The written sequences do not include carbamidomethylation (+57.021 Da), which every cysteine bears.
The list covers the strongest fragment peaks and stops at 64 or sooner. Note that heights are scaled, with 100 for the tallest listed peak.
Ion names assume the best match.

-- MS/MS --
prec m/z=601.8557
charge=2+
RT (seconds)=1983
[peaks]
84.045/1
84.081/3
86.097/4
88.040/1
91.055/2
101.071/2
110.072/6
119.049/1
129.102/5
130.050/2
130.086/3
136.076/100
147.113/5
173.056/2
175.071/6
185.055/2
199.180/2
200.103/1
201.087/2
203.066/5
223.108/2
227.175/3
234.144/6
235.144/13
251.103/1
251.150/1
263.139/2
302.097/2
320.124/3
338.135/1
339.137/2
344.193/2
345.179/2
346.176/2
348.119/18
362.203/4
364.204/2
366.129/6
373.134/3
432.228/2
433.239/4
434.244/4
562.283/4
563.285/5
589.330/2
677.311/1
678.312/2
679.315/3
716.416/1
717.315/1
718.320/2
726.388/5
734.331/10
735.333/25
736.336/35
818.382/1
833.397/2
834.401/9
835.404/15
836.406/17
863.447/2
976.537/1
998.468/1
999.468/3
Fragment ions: y1 147.113, y6 589.330, y7 726.388, y8 863.447, y8^2+ 432.228, y9 976.537, b2 227.175, y1-18 129.102, y1-17 130.086, a2 199.180, K-17 immonium 84.081, L/I immonium 86.097, H immonium 110.072
Sequences that fit:
1. ILLHHAANSVK: high, 90%
Modifications: none | Explained intensity: 11% | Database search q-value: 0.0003 | Protein: Succinate-semialdehyde dehydrogenase, mitochondrial (Aldh5a1, Q8BWF0) | Protein positions: 279-289 | Protein's organism: Mus musculus | Order taken from the database: A6-V10

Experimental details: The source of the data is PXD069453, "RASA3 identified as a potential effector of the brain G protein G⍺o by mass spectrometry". The sample analysed here came from Mus musculus. Conditions of this sample: material: whole brain lysate immunoprecipitate; treatment: anti-Gαo IP, GDP; dose: 100 µM nucleotide; extract: gel plug in-gel tryptic digest. The digestion used trypsin. Fragmentation by HCD; spectra measured on Q Exactive Plus.